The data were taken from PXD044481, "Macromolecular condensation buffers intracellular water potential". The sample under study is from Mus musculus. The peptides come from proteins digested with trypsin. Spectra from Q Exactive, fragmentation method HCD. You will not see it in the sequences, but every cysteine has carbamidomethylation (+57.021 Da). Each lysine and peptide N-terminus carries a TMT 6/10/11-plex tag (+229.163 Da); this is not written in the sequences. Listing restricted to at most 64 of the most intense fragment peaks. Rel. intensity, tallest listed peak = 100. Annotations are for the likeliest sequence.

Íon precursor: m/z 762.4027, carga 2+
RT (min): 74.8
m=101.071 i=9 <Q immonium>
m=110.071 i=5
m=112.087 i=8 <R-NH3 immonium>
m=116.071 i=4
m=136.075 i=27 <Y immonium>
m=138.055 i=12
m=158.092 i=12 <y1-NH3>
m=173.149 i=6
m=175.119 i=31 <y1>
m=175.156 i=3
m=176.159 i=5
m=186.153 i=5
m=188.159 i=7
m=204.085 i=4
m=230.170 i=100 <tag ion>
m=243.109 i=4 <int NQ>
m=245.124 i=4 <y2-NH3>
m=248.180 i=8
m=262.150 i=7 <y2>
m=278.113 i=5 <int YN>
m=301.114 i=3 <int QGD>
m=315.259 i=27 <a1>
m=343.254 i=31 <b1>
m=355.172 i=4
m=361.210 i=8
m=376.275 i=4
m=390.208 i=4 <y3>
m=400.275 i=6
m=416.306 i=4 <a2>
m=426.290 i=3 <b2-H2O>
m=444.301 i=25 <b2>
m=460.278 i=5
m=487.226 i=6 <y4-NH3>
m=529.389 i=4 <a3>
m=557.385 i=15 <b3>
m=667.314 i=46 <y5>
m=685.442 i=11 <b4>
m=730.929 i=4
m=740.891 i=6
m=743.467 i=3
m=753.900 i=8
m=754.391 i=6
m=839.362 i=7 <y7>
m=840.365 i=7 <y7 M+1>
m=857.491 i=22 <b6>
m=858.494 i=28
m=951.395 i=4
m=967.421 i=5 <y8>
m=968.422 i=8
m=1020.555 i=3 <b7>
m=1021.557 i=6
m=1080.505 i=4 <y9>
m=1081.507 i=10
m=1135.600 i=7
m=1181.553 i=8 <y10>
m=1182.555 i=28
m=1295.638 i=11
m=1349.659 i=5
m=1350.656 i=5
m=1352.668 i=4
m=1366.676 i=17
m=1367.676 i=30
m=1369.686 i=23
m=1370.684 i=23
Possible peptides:
- LTLQGDYNQSR (confident, 99%)
PTMs: only the fixed ones | Calculated mass: 1522.7943 Da | Precursor mass error: -2.2 ppm | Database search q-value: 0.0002 | Species: Mus musculus | Residues the ladder does not order: G5-D6